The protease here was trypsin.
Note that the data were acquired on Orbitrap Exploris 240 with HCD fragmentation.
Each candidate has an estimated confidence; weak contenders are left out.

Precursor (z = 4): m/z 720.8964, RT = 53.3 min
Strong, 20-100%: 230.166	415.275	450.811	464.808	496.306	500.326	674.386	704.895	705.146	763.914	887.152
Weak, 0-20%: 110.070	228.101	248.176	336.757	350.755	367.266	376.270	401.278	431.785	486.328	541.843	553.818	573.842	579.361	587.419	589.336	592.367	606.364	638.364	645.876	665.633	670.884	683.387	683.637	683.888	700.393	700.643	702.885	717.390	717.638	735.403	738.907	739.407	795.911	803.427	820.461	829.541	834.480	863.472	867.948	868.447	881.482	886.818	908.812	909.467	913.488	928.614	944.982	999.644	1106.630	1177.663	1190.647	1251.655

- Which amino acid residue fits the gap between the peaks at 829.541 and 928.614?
  Between the peaks lies a gap of 99.073, matching valine (V), for which the residue mass is 99.068.

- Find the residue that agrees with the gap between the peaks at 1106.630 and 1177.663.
  The gap amounts to 71.033; the matching residue is alanine (A) at residue mass 71.037.

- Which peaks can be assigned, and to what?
  376.270: y1 +K(tmt) | 367.266: y2(2+) +K(tmt) | 431.785: y3(2+) +E | 496.306: y4(2+) +E | 1106.630: y5 +D | 553.818: y5(2+) | 1177.663: y6 +A | 589.336: y6(2+) | 645.876: y7(2+) +L | 674.386: y8(2+) +G | 738.907: y9(2+) +E | 803.427: y10(2+) +E | 867.948: y11(2+) +E | 587.419: b1 +(tmt)-K(tmt) | 350.755: b2(2+) +L | 829.541: b3 +E | 415.275: b3(2+) | 928.614: b4 +V | 464.808: b4(2+) | 999.644: b5 +A | 500.326: b5(2+) | 573.842: b6(2+) +M(ox) | 638.364: b7(2+) +E | 702.885: b8(2+) +E | 795.911: b10(2+) +EG | 704.895: precursor-CH4SO(4+) | 230.166: tag ion | 705.146: precursor-CH4SO(4+)+i | 739.407: y9(2+)+i | 868.447: y11(2+)+i

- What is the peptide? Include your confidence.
  (tmt)-K(tmt)LEVAM(ox)EEEGLADEEK(tmt)K(tmt) (prob. 0.99)

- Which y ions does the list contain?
  y1, y2, y3, y4, y5, y6, y7, y8, y9, y10 and y11.

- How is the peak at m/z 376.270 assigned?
  The peak at m/z 376.270 belongs to y1, i.e. the last residue (K), charge 1+.